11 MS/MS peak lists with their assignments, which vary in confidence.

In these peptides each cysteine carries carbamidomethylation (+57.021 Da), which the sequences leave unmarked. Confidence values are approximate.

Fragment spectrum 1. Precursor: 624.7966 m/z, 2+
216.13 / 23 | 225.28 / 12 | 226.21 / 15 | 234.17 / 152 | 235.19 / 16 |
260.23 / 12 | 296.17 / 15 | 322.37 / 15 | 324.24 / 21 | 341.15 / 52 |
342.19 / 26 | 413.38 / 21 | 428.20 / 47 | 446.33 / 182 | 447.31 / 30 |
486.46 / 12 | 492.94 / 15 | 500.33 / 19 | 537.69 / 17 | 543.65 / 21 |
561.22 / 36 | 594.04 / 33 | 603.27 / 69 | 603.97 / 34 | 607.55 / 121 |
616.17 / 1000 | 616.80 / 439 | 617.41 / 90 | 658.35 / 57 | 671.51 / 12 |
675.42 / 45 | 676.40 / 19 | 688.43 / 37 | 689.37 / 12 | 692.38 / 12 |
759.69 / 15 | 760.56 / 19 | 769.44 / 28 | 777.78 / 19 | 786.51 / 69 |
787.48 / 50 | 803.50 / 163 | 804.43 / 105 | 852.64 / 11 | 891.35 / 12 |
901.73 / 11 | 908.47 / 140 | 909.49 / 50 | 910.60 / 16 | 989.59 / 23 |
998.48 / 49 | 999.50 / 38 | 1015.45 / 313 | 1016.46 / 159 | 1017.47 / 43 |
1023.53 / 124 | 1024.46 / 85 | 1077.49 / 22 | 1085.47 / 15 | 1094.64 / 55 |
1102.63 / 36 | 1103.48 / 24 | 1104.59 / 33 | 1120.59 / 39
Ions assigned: [(234.17, "y2 +SK"), (446.33, "y4 +PD"), (688.43, "y6 +NQ"), (908.47, "y8 +GY"), (1023.53, "y9 +D"), (1094.64, "y10 +A"), (341.15, "b3 +(+26)-KAD"), (561.22, "b5 +GY"), (675.42, "b6 +N"), (803.50, "b7 +Q"), (1015.45, "b9 +PD"), (1102.63, "b10 +S"), (216.13, "y2-H2O"), (428.20, "y4-H2O"), (1077.49, "y10-NH3"), (324.24, "b3-NH3"), (658.35, "b6-NH3"), (786.51, "b7-NH3"), (998.48, "b9-NH3"), (616.17, "precursor-H2O^2"), (447.31, "y4 iso1"), (676.40, "b6 iso1"), (689.37, "y6 iso1"), (804.43, "b7 iso1"), (909.49, "y8 iso1"), (999.50, "b9-NH3 iso1"), (1016.46, "b9 iso1"), (1024.46, "y9 iso1"), (1103.48, "b10 iso1")]
Match: (+26)-KADGYNQPDSK
P(correct): 90%
Matched intensity: 70%

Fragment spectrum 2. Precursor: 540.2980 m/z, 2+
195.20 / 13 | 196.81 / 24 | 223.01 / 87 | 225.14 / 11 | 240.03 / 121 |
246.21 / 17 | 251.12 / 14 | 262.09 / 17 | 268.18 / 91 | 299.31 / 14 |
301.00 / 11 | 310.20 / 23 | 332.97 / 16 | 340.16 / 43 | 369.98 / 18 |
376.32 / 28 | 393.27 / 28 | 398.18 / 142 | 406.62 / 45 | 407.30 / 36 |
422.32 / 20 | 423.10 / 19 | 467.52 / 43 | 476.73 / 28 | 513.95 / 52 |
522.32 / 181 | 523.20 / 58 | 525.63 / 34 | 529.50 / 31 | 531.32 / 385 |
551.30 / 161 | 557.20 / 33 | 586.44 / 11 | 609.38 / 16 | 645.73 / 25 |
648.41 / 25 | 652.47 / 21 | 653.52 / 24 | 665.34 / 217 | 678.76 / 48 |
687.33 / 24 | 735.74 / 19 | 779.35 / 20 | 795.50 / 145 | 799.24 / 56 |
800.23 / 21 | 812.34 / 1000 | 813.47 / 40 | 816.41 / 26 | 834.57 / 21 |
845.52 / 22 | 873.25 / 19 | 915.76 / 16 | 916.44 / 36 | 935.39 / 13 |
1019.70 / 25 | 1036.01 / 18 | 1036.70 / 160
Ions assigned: [(393.27, "y3 +FVK"), (551.30, "y5 +GT"), (665.34, "y6 +N"), (812.34, "y7 +F"), (268.18, "b2 +(+26)-QI"), (687.33, "b6"), (648.41, "y6-NH3"), (251.12, "b2-NH3"), (398.18, "b3-NH3"), (816.41, "b7-H2O"), (916.44, "b8-NH3"), (240.03, "a2"), (531.32, "precursor-H2O^2"), (813.47, "y7 iso1")]
Match: (+26)-QIFNGTFVK
P(correct): 80%
Also possible: other (20%)

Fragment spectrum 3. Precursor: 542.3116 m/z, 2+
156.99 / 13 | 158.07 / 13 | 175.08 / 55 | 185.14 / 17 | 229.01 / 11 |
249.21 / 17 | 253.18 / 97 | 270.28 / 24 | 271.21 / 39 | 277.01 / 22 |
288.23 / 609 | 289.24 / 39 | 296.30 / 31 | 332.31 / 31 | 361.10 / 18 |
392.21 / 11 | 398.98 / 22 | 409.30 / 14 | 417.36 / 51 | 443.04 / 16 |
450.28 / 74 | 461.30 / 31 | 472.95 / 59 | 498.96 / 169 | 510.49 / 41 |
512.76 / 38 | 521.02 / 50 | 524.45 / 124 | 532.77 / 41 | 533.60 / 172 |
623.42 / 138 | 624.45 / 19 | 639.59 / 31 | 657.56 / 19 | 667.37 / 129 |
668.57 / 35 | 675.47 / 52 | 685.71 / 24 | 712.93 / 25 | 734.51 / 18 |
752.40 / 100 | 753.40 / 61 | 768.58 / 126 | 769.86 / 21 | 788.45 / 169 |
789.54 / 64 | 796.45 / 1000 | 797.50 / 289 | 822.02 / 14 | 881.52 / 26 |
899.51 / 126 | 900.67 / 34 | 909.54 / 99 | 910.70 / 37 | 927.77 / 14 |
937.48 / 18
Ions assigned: [(175.08, "y1 +R"), (288.23, "y2 +I"), (417.36, "y3 +E"), (675.47, "y5 +EE"), (788.45, "y6 +I"), (472.95, "y7^2 +R"), (296.30, "b2 +(+26)-LR"), (409.30, "b3 +I"), (667.37, "b5 +EE"), (796.45, "b6 +E"), (909.54, "b7 +I"), (270.28, "y2-H2O"), (271.21, "y2-NH3"), (881.52, "a7"), (533.60, "precursor-H2O^2"), (668.57, "b5 iso1"), (789.54, "y6 iso1"), (797.50, "b6 iso1"), (910.70, "b7 iso1")]
Match: (+26)-LRIEEEIR
P(correct): 90%
Matched intensity: 64%
Protein match: Plectin (PLEC, Q15149)

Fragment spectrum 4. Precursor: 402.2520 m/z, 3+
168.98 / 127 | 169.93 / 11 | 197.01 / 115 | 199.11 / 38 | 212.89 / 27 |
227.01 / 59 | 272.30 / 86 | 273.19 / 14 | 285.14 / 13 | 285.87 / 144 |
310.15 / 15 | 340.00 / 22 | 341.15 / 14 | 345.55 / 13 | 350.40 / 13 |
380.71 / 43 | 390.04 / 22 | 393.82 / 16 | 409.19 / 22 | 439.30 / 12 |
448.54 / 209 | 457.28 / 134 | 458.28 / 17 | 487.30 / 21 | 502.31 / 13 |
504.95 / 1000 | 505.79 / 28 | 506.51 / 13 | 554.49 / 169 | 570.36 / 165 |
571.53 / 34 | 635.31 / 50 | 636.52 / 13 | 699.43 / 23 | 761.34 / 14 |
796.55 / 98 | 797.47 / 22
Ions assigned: [(272.30, "y2 +PR"), (457.28, "y4 +GK"), (570.36, "y5 +L"), (285.87, "y5^2"), (699.43, "y6 +E"), (796.55, "y7 +P"), (448.54, "y8^2 +V"), (504.95, "y9^2 +I"), (554.49, "y10^2 +V"), (197.01, "b2 +PV"), (409.19, "b4 +IV"), (635.31, "b6 +PE"), (168.98, "a2"), (458.28, "y4 iso1"), (571.53, "y5 iso1"), (797.47, "y7 iso1")]
Match: PVIVPELGKPR
P(correct): 99%
Elemental formula: C56H97N15O14
Matched intensity: 85%
Protein match: Nuclear receptor corepressor 2 (NCOR2, Q9Y618)

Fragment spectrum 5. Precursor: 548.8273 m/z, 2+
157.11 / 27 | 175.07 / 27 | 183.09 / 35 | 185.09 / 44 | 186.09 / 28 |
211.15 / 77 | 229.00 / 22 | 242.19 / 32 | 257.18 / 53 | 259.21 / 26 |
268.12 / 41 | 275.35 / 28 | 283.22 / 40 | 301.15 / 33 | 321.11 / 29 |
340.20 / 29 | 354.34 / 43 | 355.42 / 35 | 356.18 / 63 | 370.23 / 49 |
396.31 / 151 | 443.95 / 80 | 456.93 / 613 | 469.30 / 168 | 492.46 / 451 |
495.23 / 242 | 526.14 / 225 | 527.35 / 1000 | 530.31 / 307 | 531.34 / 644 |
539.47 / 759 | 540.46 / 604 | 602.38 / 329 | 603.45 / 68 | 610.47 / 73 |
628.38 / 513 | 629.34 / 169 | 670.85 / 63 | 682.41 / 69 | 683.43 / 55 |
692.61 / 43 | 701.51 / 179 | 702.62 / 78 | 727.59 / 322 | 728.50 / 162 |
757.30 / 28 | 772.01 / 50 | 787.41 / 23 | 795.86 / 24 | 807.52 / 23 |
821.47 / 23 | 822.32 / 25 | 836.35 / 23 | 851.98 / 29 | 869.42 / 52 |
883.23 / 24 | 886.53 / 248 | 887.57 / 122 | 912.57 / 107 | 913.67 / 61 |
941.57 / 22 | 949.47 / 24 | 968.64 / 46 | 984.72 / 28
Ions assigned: [(275.35, "y2 +KK"), (531.34, "y5 +AAN"), (602.38, "y6 +A"), (701.51, "y7 +V"), (886.53, "y9 +GQ"), (211.15, "b2 +(+26)-IA"), (268.12, "b3 +G"), (396.31, "b4 +Q"), (495.23, "b5 +V"), (257.18, "y2-H2O"), (183.09, "a2"), (539.47, "precursor-H2O^2"), (603.45, "y6 iso1"), (702.62, "y7 iso1"), (887.57, "y9 iso1")]
Match: (+26)-IAGQVAAANKK
P(correct): 45%
Also possible: other (55%)

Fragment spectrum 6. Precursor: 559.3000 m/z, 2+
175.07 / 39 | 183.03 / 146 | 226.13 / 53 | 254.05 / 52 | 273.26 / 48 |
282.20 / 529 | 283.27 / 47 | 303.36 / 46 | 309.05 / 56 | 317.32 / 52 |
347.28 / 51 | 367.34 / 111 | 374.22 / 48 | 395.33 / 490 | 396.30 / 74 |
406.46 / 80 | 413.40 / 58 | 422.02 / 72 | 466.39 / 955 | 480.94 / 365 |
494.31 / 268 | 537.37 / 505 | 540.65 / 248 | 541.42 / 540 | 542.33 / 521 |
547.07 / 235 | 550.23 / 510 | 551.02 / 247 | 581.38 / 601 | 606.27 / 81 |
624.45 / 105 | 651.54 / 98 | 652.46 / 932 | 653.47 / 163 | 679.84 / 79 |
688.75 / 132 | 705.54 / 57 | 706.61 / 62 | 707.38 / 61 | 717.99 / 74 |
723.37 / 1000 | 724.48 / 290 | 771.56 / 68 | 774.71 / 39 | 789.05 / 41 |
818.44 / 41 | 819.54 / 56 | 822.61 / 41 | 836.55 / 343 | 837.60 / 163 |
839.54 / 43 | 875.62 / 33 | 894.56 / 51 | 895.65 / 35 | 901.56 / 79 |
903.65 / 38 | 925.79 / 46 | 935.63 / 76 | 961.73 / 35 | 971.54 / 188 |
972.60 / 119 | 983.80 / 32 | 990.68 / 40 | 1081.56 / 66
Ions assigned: [(347.28, "y3 +EAK"), (494.31, "y4 +M(ox)"), (581.38, "y5 +S"), (652.46, "y6 +A"), (723.37, "y7 +A"), (836.55, "y8 +L"), (935.63, "y9 +V"), (183.03, "b2 +(+26)-VG"), (282.20, "b3 +V"), (395.33, "b4 +L"), (466.39, "b5 +A"), (537.37, "b6 +A"), (624.45, "b7 +S"), (771.56, "b8 +M(ox)"), (971.54, "b10 +EA"), (818.44, "y8-H2O"), (819.54, "y8-NH3"), (367.34, "a4"), (550.23, "precursor-H2O^2"), (396.30, "b4 iso1"), (653.47, "y6 iso1"), (724.48, "y7 iso1"), (837.60, "y8 iso1"), (972.60, "b10 iso1")]
Match: (+26)-VGVLAASM(ox)EAK
P(correct): 90%
Matched intensity: 66%
Protein match: LIM domain and actin-binding protein 1 (LIMA1, Q9UHB6)

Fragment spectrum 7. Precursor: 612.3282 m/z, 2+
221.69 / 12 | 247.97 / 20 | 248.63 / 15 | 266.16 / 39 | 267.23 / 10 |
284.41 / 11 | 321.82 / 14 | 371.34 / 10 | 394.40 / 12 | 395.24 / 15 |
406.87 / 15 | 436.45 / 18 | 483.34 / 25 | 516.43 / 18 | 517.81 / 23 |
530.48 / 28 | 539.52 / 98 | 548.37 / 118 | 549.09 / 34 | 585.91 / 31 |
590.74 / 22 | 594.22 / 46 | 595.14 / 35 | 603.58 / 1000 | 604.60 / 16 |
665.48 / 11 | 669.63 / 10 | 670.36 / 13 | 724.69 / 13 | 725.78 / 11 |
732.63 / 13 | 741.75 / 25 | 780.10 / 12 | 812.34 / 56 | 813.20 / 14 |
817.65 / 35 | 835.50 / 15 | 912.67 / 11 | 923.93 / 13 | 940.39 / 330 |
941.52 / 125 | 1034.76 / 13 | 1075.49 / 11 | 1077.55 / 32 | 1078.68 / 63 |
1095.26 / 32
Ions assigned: [(483.34, "y4"), (812.34, "b7"), (940.39, "b8 +Q"), (1077.55, "b9 +H"), (539.52, "b9^2"), (266.16, "y2-H2O"), (603.58, "precursor-H2O^2"), (813.20, "b7 iso1"), (941.52, "b8 iso1")]
Match: RLE(me)EQAAQHK
P(correct): 45%
Also possible: RLEE(me)QAAQHK (45%)
The peaks do not settle the modification site.
Protein match: Plectin (PLEC, Q15149)

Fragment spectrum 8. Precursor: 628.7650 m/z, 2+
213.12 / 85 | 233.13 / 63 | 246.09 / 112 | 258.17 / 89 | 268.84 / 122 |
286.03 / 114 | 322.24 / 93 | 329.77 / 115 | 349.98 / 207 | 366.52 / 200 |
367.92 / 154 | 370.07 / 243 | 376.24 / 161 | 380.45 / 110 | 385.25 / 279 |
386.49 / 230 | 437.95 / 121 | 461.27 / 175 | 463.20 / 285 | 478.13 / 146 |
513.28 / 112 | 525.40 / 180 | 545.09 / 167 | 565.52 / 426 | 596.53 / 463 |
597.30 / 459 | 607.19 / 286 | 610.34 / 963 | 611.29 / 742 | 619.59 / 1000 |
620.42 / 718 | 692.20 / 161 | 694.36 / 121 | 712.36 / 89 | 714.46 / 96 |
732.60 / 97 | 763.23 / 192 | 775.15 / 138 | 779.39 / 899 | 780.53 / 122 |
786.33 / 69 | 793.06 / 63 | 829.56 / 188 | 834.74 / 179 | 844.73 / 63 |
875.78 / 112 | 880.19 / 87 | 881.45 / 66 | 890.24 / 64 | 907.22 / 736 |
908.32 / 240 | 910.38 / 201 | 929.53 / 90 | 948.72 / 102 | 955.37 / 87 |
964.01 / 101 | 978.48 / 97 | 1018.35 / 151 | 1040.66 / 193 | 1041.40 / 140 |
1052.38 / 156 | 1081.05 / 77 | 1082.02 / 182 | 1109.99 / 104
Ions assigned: [(385.25, "y3 +PLR"), (545.09, "y4 +C"), (692.20, "y5 +M(ox)"), (779.39, "y6 +S"), (907.22, "y7 +Q"), (349.98, "b2 +MW(diox)"), (478.13, "b3 +Q"), (712.36, "b5 +SM(ox)"), (890.24, "y7-NH3"), (322.24, "a2"), (619.59, "precursor-H2O^2"), (780.53, "y6 iso1"), (908.32, "y7 iso1")]
Match: MW(diox)QSM(ox)CPLR
P(correct): 50%
Also possible: M(diox)WQSM(ox)CPLR (40%)
The peaks do not settle the modification site.
Protein match: U5 small nuclear ribonucleoprotein 200 kDa helicase (SNRNP200, O75643)

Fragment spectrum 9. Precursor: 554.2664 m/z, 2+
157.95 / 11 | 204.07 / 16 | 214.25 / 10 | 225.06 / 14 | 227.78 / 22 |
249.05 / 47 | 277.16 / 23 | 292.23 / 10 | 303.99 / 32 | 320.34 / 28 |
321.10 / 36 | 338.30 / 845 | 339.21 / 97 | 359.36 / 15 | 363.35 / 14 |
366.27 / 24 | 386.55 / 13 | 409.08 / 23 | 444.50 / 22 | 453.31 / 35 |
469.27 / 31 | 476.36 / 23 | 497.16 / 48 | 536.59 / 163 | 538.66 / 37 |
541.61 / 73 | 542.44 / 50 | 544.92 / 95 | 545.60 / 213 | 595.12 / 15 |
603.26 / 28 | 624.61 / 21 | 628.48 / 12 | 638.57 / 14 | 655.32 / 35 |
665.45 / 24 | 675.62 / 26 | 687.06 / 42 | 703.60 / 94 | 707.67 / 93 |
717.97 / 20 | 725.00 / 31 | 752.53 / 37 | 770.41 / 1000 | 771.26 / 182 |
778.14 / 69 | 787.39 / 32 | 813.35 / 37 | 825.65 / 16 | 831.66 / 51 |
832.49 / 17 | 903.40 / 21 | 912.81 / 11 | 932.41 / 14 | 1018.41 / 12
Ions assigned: [(338.30, "y2 +YR"), (453.31, "y3 +D"), (703.60, "y5 +HI"), (831.66, "y6 +Q"), (277.16, "b2 +M(diox)L"), (655.32, "b5 +QHI"), (770.41, "b6 +D"), (320.34, "y2-H2O"), (752.53, "b6-H2O"), (545.60, "precursor-H2O^2"), (771.26, "b6 iso1"), (832.49, "y6 iso1")]
Match: M(diox)LQHIDYR
P(correct): 90%
Elemental formula: C47H74N14O15S
Matched intensity: 64%

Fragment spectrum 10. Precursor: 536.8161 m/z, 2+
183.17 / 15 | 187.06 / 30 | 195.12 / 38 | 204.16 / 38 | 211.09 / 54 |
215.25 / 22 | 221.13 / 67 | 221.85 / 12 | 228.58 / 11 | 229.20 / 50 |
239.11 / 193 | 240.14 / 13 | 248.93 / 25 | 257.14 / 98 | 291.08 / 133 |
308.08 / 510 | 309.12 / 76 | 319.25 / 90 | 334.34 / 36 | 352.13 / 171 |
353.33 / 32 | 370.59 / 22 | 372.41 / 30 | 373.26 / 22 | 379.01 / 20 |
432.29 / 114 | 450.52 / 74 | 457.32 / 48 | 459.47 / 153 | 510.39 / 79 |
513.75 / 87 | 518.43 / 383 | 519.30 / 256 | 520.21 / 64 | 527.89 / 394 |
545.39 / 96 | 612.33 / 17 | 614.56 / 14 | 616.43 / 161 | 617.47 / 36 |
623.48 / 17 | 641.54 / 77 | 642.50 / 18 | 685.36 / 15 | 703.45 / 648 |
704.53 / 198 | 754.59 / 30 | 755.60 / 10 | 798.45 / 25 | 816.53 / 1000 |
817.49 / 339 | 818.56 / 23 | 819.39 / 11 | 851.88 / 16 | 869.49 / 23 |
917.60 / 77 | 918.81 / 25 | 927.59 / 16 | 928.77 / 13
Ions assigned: [(204.16, "y2 +GK"), (319.25, "y3 +D"), (432.29, "y4 +L"), (545.39, "y5 +L"), (616.43, "y6 +A"), (703.45, "y7 +S"), (816.53, "y8 +L"), (917.60, "y9 +T"), (459.47, "y9^2"), (257.14, "b2 +(ac)-LT"), (457.32, "b4 +LS"), (641.54, "b6 +AL"), (754.59, "b7 +L"), (869.49, "b8 +D"), (187.06, "y2-NH3"), (798.45, "y8-H2O"), (239.11, "b2-H2O"), (510.39, "b5-H2O"), (623.48, "b6-H2O"), (229.20, "a2"), (352.13, "b3-H2O or y7^2"), (527.89, "precursor-H2O^2"), (617.47, "y6 iso1"), (642.50, "b6 iso1"), (704.53, "y7 iso1"), (755.60, "b7 iso1"), (817.49, "y8 iso1")]
Match: (ac)-LTLSALLDGK
P(correct): 85%
Also possible: other (15%)
Elemental formula: C48H85N11O16
Matched intensity: 66%

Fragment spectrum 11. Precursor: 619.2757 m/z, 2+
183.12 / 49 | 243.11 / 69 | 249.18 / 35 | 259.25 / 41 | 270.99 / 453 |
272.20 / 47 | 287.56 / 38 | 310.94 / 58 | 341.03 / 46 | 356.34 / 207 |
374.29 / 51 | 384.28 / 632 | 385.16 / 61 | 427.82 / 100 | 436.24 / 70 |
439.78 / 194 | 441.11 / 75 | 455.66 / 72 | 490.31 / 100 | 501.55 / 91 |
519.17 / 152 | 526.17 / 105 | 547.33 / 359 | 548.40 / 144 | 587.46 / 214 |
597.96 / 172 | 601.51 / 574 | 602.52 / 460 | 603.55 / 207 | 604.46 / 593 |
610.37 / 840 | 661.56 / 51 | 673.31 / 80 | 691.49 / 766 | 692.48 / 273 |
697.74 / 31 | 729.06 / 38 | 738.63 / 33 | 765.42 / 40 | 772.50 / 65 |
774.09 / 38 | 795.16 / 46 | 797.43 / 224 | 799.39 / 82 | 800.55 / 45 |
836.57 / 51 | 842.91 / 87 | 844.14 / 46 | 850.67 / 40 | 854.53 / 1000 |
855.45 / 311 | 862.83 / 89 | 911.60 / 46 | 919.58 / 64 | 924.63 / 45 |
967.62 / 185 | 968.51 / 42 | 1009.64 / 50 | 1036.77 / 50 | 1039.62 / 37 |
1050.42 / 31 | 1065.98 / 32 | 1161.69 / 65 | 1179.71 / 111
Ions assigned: [(490.31, "y6"), (604.46, "y8 +GG"), (691.49, "y9 +S"), (854.53, "y10 +Y"), (427.82, "y10^2"), (967.62, "y11 +I"), (384.28, "b3 +(+26)-EDI"), (919.58, "b10"), (587.46, "y8-NH3"), (836.57, "y10-H2O"), (673.31, "b6-H2O"), (356.34, "a3"), (547.33, "y7 or b4"), (610.37, "precursor-H2O^2"), (385.16, "b3 iso1"), (692.48, "y9 iso1"), (855.45, "y10 iso1"), (968.51, "y11 iso1")]
Match: (+26)-EDIYSGGGGGGSR
P(correct): 85%
Also possible: other (15%)
Matched intensity: 56%
Protein match: Heterogeneous nuclear ribonucleoprotein A0 (HNRNPA0, Q13151)

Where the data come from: Sample organism: Homo sapiens. The study asks how the paralogous pseudokinases NRBP1 and NRBP2 regulate LINE1 retrotransposition. Endogenous NRBP1/2 was immunoprecipitated from MCF-7 cells with an antibody recognising both proteins and compared with a normal rabbit IgG control, in three replicates, to define the interactome. Digest: trypsin. Fragments were measured at unit resolution, so match them within 0.5 m/z.